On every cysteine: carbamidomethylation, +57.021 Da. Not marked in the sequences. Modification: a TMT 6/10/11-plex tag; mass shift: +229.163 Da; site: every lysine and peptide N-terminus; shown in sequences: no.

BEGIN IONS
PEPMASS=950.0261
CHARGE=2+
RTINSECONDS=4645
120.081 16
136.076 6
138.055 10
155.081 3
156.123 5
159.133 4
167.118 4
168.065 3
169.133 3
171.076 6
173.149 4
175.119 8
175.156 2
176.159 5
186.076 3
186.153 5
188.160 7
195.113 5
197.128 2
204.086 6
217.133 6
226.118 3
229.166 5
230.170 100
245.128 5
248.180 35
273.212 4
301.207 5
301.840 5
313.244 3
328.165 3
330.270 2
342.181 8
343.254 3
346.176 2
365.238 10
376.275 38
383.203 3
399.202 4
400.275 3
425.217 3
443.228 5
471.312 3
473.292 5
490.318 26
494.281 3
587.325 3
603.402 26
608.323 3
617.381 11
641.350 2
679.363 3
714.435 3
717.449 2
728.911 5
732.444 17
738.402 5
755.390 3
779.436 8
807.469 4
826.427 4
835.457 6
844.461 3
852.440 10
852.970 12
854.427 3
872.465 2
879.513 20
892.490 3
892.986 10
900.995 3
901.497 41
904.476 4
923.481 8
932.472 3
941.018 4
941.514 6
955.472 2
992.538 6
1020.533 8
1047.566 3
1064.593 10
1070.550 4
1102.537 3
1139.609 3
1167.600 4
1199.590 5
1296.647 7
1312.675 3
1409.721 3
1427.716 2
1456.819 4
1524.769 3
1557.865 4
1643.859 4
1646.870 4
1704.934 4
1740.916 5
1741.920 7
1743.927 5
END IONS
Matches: {"PPFTYNAFELNK": "99%"}
Chemical formula: C85[13C]8H137N17[15N]2O23; Precursor error: +1.7 ppm; Bonds covered: 6 of 11; Neutral mass: 1898.038 Da; Termini: one end was not made by the enzyme
What each peak is:
  230.170 whole tag
  376.275 y1+
  490.318 y2+
  603.402 y3+
  879.513 y5+
  732.444 y4+
  120.081 immonium F
  1064.593 y7+
  1020.533 b7+
  1296.647 b9+
  136.076 immonium Y
  992.538 a7+
  835.457 b5+
  941.514 prec-NH3++
  473.292 y2-NH3+
  941.018 prec-H2O++
  1167.600 b8+
  714.435 y4-H2O+
  1409.721 b10+
  932.472 b6-NH3+
  328.165 int. PFT-H2O
  1047.566 y7-NH3+
  1139.609 a8+
  346.176 int. PFT

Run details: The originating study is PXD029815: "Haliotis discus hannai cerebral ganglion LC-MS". The origin of the sample is Haliotis discus hannai. The sample: run type: fraction series; material: cerebral ganglion; time of day: 00:00 (group D) and 12:00 (group L) mixed in TMT set. The enzyme used for digestion was trypsin. The fragmentation method was HCD, and the measurements were made on LTQ FT.